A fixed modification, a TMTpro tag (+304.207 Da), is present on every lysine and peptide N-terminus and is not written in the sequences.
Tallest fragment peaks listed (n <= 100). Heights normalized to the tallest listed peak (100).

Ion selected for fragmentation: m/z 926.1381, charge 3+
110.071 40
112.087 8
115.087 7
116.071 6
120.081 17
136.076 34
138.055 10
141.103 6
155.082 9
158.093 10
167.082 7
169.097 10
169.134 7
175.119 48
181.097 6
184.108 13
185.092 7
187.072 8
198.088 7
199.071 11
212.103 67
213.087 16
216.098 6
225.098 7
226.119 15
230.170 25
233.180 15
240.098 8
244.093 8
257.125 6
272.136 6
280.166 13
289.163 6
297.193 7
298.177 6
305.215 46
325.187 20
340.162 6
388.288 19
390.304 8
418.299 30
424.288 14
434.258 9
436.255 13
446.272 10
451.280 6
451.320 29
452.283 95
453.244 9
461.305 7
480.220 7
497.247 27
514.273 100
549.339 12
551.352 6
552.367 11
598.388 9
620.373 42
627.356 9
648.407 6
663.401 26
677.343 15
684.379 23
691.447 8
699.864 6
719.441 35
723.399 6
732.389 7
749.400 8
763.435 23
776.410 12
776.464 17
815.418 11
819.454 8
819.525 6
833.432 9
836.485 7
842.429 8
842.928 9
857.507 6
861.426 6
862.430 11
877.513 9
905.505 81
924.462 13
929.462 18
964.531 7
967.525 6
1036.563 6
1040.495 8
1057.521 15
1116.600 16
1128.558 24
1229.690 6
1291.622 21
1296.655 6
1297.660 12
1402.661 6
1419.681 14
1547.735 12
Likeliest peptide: FPAVGEPNIQQYAQNMGLPQNR (very high)
Calculated mass: 2775.4087 Da; Explained intensity: 61%; Bond coverage: 19 of 21; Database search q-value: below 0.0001; Species: Homo sapiens; Measured neutral mass: 2775.392 Da
What each peak is: 175.119 = y1 | 289.163 = y2 | 514.273 = y4 | 627.356 = y5 | 684.379 = y6 | 815.418 = y7 | 929.462 = y8 | 1057.521 = y9 | 1128.558 = y10 | 1291.622 = y11 | 1419.681 = y12 | 1547.735 = y13 | 452.283 = b1 | 549.339 = b2 | 620.373 = b3 | 719.441 = b4 | 776.464 = b5 | 905.505 = b6 | 1116.600 = b8 | 1229.690 = b9 | 158.093 = y1-NH3 | 272.136 = y2-NH3 | 497.247 = y4-NH3 | 1040.495 = y9-NH3 | 1402.661 = y12-NH3 | 424.288 = a1 | 691.447 = a4 | 877.513 = a6 | 141.103 = internal PA-CO | 169.097 = internal PA | 184.108 = internal PN-CO | 187.072 = internal GE | 212.103 = internal PN | 226.119 = internal PQ | 257.125 = internal QQ | 325.187 = internal PNI | 340.162 = internal PQN | 453.244 = internal PNIQ | 112.087 = immonium R-NH3 | 120.081 = immonium F | 136.076 = immonium Y | 305.215 = cleaved tag

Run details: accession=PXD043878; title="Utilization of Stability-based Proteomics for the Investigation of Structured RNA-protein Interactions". Sample origin: Homo sapiens. Sample details: strain: LNCaP; material: nuclear lysate. The sample was digested using trypsin. Acquisition details: instrument Orbitrap Exploris 480, fragmentation HCD.